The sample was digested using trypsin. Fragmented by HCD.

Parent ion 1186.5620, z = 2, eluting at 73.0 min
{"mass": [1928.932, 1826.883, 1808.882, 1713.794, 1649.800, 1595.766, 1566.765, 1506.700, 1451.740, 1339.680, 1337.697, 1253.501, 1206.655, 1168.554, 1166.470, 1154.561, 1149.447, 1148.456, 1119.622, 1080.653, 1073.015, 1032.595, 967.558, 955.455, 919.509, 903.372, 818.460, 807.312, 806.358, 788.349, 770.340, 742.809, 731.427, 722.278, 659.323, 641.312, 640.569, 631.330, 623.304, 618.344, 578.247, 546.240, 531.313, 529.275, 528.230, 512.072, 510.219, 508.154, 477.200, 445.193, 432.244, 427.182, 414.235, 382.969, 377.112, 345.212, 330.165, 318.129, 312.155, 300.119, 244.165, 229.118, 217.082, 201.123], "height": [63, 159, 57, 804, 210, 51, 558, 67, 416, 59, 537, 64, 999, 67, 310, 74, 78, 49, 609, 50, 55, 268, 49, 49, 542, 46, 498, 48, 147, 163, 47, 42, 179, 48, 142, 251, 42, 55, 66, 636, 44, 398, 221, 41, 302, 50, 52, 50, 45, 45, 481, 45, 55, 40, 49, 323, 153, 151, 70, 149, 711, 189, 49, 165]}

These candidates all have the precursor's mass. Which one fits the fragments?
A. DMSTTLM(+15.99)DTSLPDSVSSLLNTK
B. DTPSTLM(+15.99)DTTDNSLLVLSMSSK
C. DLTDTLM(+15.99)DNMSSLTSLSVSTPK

DLTDTLM(+15.99)DNMSSLTSLSVSTPK, listed as C. b and y ion matches: 0 for A, 1 for B and 24 for C.

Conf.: 0.99
Peak labels:
  201.12 a2
  217.08 int. TD
  229.12 b2
  244.17 y2
  300.12 int. TDT-H2O
  312.16 b3-H2O
  318.13 int. TDT
  330.17 b3
  345.21 y3
  377.11 int. M(+15.99)DN
  414.24 y4-H2O
  427.18 b4-H2O
  432.24 y4
  445.19 b4
  477.20 int. DTLM(+15.99)
  508.15 int. M(+15.99)DNM
  528.23 b5-H2O
  531.31 y5
  546.24 b5
  618.34 y6
  631.33 a6
  641.31 b6-H2O
  659.32 b6
  731.43 y7
  788.35 b7-H2O
  806.36 b7
  818.46 y8
  903.37 b8-H2O
  919.51 y9
  955.46 y18-H2O++
  1032.60 y10
  1119.62 y11
  1148.46 b10-H2O
  1149.45 b10-NH3
  1154.56 precursor-CH4SO++
  1166.47 b10
  1206.66 y12
  1253.50 b11
  1337.70 y13
  1451.74 y14
  1566.77 y15
  1649.80 y16-CH4SO
  1713.79 y16
  1808.88 y17-H2O
  1826.88 y17